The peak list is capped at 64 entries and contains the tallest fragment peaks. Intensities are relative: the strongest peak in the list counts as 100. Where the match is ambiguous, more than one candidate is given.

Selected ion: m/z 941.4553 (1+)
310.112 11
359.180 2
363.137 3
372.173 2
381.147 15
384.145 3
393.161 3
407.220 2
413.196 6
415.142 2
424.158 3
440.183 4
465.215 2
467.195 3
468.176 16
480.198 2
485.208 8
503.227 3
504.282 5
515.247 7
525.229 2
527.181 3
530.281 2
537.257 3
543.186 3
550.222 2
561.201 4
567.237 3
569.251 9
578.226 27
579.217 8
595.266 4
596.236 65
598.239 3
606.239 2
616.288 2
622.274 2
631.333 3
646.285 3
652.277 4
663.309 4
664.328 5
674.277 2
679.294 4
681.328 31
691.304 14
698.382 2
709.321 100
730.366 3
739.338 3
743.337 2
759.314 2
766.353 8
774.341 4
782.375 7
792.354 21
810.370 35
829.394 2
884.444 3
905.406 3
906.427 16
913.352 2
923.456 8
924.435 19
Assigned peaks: y8 (884.44) | b3 +GHD (310.11) | b4 +A (381.15) | b5 +S (468.18) | b6 +Q (596.24) | b7 +I (709.32) | b8 +T (810.37) | y7-NH3 (730.37) | b4-H2O (363.14) | b6-H2O (578.23) | b6-NH3 (579.22) | b7-H2O (691.30) | b8-H2O (792.35) | a5 (440.18) | a7 (681.33) | a8 (782.38) | p-H2O (923.46) | p-NH3 (924.44)
Possible sequences: {"GHDASQITL": "99%"}
Mods: none; Chemical formula: C39H64N12O15; Theoretical neutral mass: 940.4614 Da; Explained intensity: 70%; Bonds covered: 7 of 8; Protein match: Negative elongation factor C/D (NELFCD, Q8IXH7); Measured neutral mass: 940.448 Da; Stretches of unproven order: H2-D3

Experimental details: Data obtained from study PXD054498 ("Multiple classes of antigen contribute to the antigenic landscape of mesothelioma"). Sample organism: Homo sapiens. Experimental condition: material: pleural effusion cells; clinical group: epithelioid malignant pleural mesothelioma; extract: HLA class I peptides (W6/32 immunoprecipitation). Was there a digestion step? No, the peptides were measured without protease treatment. For these measurements the instrument was Bruker Daltonics timsTOF series.